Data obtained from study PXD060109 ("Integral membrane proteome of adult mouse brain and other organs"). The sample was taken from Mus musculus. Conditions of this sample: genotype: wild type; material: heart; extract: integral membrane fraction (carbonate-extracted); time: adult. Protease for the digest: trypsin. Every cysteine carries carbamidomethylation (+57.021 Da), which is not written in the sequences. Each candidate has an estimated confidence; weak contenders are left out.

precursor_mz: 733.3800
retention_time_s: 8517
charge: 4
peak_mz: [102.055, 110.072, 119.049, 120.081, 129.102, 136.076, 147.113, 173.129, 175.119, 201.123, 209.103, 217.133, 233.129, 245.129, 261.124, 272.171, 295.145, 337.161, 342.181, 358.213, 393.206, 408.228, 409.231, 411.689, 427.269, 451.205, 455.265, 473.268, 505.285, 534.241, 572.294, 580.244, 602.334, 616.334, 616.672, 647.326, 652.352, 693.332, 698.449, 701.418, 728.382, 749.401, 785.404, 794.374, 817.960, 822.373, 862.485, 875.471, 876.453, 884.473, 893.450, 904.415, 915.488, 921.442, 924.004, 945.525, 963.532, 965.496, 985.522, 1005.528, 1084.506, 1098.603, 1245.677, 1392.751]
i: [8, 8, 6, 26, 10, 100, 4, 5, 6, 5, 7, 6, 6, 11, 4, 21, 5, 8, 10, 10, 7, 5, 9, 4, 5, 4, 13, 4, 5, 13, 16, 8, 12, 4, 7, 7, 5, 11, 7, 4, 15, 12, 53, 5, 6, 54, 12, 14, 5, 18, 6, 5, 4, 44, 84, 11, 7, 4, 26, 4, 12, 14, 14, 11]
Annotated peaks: y1 175.12, y2 272.17, y3 409.23, y4 572.29, y6 728.38, y7 785.40, y7 2+ 393.21, y8 884.47, y9 985.52, y10 1098.60, y11 1245.68, y12 1392.75, y15 2+ 875.47, y16 2+ 924.00, y16 3+ 616.33, y17 2+ 1005.53, b2 209.10, b3 337.16, b4 451.21, b5 580.24, b6 693.33, b7 822.37, b7 2+ 411.69, b8 921.44, b9 1084.51, y16-NH3 2+ 915.49, b8-NH3 904.42, b9-NH3 2+ 534.24, a7 794.37, a8 893.45, TV-CO internal 173.13, TV internal 201.12, PF-CO internal 217.13, YP-CO internal 233.13, PF internal 245.13, YP internal 261.12, FF internal 295.15, PPF internal 342.18, PFL internal 358.21, FLF internal 408.23, PPFL internal 455.27, PPFLF internal 602.33, PFLFF internal 652.35, PPFLFF internal 749.40, E immonium 102.06, H immonium 110.07, F immonium 120.08, Y immonium 136.08, y16 3+ M+1 616.67
Peptide: AHQNT[Formyl]LEVYPPFLFFLTVGGVYHPR (prob. 0.85)
Theoretical neutral mass: 2929.4915 Da
Mass error: -0.2 ppm
Backbone bonds with an ion: 20 of 24
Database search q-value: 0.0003
Species: Mus musculus